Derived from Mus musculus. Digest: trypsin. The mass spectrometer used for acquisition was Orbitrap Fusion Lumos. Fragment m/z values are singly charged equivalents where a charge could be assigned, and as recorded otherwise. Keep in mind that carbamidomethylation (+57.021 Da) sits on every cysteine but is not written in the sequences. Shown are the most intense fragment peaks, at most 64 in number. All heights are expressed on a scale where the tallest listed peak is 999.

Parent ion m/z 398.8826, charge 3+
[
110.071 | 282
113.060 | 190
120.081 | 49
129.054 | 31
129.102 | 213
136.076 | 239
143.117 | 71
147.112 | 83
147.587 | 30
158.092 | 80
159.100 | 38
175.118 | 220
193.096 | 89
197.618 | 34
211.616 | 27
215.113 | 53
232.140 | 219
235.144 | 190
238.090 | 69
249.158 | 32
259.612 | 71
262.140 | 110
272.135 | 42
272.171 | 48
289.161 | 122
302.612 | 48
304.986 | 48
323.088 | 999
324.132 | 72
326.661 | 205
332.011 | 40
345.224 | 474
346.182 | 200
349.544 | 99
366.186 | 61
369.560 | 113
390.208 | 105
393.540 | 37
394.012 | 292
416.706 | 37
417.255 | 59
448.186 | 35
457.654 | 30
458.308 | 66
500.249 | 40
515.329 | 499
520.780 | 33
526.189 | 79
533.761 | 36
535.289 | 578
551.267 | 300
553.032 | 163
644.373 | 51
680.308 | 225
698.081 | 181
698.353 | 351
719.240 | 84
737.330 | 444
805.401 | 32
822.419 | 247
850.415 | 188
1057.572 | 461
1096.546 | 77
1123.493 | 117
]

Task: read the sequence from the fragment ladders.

The neutral mass is 1193.626 Da for the 3+ precursor at m/z 398.8826.

y ladder, read from the C-terminal end, beginning with water plus a proton (19.018):
y1 175.118: +156.100 = R
y2 232.140: +57.022 = G
y3 345.224: +113.084 = L/I
y4 458.308: +113.084 = L/I
y5 515.329: +57.021 = G
y6 644.373: +129.044 = E
y? 1057.572: +413.199 = an unresolved gap
MH+ exceeds the last y ion by 137.06, corresponding to H

Series: b; read from: N-terminus; start: a proton (1.007):
b? 551.267: +550.260 = an unresolved gap
b? 680.308: +129.041 = E
b? 737.330: +57.022 = G
b? 850.415: +113.085 = L/I
Gap between the last b ion and the whole peptide (MH+, less water): 326.21 = an unresolved gap

Putting the steps together: H[413.199]EGLLGR. This is not a full sequence. Each L may be isoleucine.

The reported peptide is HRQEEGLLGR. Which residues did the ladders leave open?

Gap 413.199 -> RQE (413.202)
Whole peptide: calculated 1193.627 Da, measured 1193.626.

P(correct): 0.99
Peak labels: 175.118 = y1; 232.140 = y2; 345.224 = y3; 458.308 = y4; 515.329 = y5; 644.373 = y6; 1057.572 = y9; 147.587 = b2++; 211.616 = b3++; 551.267 = b4; 680.308 = b5; 737.330 = b6; 850.415 = b7; 158.092 = y1-NH3; 215.113 = y2-NH3; 520.780 = y9-NH3++; 416.706 = b7-H2O++; 822.419 = a7; 110.071 = imm(H)